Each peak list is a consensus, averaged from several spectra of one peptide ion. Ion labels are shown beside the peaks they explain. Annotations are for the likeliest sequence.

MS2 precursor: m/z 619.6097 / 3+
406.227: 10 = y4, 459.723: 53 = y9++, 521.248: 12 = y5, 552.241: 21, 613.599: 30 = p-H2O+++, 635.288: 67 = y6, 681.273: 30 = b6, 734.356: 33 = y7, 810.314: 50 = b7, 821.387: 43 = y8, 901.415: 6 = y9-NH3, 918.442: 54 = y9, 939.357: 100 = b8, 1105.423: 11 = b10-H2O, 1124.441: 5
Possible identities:
- DIDHAEEEPSVNDTTGK	99%
Mods: none | Formula: C75H117N21O34 | Theoretical neutral mass: 1855.8072 Da | Bonds covered: 8 of 16

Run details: In terms of species, the sample is from Zea mays. The data were collected using CID fragmentation.